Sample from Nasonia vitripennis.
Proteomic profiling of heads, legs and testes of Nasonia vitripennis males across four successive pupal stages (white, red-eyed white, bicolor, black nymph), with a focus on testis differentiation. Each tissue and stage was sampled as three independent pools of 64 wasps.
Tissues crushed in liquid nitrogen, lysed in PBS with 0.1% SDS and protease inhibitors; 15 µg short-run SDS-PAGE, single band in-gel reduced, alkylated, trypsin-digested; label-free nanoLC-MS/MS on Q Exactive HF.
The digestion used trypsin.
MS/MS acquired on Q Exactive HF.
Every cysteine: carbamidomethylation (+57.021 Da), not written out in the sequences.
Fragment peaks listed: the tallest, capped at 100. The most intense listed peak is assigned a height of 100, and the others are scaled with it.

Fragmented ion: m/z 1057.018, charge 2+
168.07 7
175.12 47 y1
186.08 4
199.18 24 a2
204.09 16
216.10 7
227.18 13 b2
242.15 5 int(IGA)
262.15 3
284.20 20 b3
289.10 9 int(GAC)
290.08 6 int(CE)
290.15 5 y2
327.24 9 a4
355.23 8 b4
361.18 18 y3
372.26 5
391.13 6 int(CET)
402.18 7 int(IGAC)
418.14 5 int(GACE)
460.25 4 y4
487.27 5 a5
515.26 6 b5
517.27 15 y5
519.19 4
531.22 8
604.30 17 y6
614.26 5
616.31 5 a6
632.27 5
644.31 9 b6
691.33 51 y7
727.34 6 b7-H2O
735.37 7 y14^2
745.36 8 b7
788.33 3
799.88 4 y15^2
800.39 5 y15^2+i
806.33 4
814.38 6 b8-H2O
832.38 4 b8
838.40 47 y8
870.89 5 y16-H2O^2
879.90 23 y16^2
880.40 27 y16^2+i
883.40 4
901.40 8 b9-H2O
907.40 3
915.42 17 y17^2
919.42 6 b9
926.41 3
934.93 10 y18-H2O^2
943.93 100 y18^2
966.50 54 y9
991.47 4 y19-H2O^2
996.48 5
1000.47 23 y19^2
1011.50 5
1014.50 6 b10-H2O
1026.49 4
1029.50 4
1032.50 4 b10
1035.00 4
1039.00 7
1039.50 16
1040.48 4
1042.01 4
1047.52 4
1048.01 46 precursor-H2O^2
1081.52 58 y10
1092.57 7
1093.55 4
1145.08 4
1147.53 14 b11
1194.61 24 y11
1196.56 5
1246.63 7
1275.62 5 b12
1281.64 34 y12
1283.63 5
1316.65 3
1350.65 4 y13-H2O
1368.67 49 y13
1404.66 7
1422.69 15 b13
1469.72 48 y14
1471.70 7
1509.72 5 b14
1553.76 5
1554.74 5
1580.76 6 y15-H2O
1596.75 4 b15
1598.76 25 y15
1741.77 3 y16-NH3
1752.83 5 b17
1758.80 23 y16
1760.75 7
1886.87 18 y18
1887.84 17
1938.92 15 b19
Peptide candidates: {"LIGACETSSIDKFSSGVADR": "99%"}
PTMs: only the fixed ones | Share of listed intensity explained: 83% | Bond coverage: 19 of 19 | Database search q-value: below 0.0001 | Protein: Glutamine synthetase (A0A7M7IQ76) | Residues: 308-327 | Protein's organism: Nasonia vitripennis | Residues whose order the peaks leave open: none